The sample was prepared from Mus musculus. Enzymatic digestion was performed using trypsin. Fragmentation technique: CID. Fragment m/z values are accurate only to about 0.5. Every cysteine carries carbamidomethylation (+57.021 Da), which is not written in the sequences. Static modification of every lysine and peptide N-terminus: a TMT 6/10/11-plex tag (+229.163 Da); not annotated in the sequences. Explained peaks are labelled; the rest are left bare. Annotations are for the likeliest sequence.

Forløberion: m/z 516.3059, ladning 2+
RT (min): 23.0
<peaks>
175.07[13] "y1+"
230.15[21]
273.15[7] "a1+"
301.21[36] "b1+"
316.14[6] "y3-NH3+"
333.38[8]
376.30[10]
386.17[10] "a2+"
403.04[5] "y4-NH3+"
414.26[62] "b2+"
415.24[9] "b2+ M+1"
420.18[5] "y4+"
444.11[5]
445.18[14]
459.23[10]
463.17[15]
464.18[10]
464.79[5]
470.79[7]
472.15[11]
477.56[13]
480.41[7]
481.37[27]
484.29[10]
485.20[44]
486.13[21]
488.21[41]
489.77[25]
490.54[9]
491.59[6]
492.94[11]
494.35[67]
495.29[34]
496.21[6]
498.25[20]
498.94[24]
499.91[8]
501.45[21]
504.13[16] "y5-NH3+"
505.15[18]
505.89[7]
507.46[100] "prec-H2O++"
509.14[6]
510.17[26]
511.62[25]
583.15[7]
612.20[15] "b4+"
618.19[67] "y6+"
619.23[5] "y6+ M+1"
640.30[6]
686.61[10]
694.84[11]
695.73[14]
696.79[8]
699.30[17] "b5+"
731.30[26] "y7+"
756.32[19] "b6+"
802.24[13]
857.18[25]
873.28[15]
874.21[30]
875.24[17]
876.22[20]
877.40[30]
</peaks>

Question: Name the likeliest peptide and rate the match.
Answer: ALPTSGTR
Est. probability: 0.98

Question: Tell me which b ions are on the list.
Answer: b1, b2, b4, b5 and b6.

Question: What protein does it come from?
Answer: FERM, ARHGEF and pleckstrin domain-containing protein 2 (Farp2, Q91VS8), residues 10 to 17.

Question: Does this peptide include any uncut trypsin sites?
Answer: No.